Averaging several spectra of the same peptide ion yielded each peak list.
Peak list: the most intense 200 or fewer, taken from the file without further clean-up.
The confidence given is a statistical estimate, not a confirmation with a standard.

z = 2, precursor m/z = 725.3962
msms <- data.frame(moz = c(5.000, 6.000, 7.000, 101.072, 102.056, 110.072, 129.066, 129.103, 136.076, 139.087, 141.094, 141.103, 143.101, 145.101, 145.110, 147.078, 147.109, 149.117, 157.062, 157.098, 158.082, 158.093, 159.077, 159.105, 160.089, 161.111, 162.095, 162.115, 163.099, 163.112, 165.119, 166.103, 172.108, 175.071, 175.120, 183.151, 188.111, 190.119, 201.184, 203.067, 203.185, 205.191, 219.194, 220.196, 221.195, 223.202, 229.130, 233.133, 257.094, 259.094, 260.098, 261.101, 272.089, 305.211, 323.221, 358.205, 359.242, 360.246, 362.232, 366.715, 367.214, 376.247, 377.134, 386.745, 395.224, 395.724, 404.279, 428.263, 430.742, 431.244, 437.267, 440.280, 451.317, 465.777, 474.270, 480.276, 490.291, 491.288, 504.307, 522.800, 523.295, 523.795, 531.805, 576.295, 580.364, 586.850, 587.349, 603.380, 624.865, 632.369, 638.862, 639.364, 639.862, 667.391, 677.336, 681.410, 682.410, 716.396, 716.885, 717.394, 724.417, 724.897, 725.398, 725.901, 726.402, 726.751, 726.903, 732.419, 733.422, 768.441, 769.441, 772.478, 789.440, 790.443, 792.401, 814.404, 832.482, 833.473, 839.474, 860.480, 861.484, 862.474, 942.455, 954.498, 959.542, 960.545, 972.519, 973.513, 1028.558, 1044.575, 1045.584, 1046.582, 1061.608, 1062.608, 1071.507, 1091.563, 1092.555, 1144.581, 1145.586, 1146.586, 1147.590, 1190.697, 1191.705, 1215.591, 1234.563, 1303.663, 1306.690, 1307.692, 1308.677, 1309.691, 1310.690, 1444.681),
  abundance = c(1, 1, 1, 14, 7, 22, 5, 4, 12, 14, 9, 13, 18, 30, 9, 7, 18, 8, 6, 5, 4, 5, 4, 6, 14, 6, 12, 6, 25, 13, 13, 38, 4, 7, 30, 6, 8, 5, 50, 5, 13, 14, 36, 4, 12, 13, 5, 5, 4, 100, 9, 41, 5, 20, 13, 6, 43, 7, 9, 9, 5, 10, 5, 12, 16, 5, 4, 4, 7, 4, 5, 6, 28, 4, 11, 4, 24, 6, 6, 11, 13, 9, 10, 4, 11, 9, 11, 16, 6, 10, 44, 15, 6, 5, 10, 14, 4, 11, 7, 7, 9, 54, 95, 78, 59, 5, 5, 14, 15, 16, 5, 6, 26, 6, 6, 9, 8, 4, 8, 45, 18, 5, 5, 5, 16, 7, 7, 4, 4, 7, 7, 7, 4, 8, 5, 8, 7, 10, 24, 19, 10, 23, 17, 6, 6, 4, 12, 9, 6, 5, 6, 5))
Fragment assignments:
- 175.120: y1 +R
- 359.242: y3 +IA
- 474.270: y4 +N(+0.98)
- 792.401: b4
- 1091.563: b7 +LAN(+0.98)
- 158.093: y1-NH3
- 229.130: y2-NH3
- 716.396: precursor-H2O++
- 716.885: precursor-NH3++
- 725.398: precursor++
- 101.072: imm. Q
- 102.056: imm. E
- 305.211: intact tag
- 360.246: y3 isotope
- 717.394: precursor-NH3++ isotope
- 725.901: precursor++ isotope
- 726.402: precursor++ 2nd isotope
- 726.903: precursor++ 3rd isotope
- 1092.555: b7 isotope
Putative peptide: (+304.21)-TEEQLAN(+0.98)IAR (90%)
Modified residues: an iTRAQ 8-plex tag on the N-terminus and deamidation on N7; Theoretical neutral mass: 1448.7778 Da; Intensity explained: 21%; From protein: Transketolase 1 (tktA, P27302); Protein's organism: Escherichia coli

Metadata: The specimen is from Escherichia coli. Which fragmentation method? HCD.